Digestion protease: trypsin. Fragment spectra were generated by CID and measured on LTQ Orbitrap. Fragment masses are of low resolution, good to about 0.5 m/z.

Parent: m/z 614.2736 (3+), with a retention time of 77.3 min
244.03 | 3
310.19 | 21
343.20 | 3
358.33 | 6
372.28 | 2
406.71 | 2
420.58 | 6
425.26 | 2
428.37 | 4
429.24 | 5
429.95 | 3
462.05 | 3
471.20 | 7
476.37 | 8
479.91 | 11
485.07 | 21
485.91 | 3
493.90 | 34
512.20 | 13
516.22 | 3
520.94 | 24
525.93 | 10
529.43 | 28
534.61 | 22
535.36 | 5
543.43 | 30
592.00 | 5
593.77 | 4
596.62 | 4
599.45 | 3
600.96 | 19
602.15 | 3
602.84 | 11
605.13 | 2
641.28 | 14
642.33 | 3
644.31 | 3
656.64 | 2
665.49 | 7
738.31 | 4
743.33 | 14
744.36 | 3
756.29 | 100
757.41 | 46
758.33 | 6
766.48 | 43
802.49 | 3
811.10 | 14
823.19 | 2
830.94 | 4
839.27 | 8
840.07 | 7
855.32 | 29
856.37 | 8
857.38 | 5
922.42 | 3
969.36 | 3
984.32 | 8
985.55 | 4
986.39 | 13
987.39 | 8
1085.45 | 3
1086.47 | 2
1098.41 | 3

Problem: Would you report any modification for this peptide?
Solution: No.

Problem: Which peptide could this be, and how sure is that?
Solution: YGGTHQVNEVDESDYK 0.99

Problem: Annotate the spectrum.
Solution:
| m/z | ion |
|---|---|
| 310.19 | y2+ |
| 425.26 | y3+ |
| 429.24 | b8++ |
| 493.90 | b9++ |
| 512.20 | y4+ |
| 516.22 | b5+ |
| 543.43 | b10++ |
| 599.45 | y10++ |
| 600.96 | b11++ |
| 641.28 | y5+ |
| 642.33 | y5+ isotope |
| 644.31 | b6+ |
| 738.31 | y6-H2O+ |
| 743.33 | b7+ |
| 744.36 | b7+ isotope |
| 756.29 | y6+ |
| 757.41 | y6+ isotope |
| 766.48 | b14++ |
| 811.10 | y14++ |
| 855.32 | y7+ |
| 856.37 | y7+ isotope |
| 969.36 | b9-NH3+ |
| 984.32 | y8+ |
| 986.39 | b9+ |
| 987.39 | b9+ isotope |
| 1085.45 | b10+ |
| 1086.47 | b10+ isotope |
| 1098.41 | y9+ |

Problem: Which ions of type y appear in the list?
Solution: y2, y3, y4, y5, y6, y7, y8, y9, y10 and y14.

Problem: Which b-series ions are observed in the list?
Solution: b5, b6, b7, b8, b9, b10, b11 and b14.

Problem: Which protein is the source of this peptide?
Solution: Phytocyanin domain-containing protein (KIW84_046331, A0A9D4XRA4, Pisum sativum), residues 57 to 72; number of other genes with the same peptide: 1.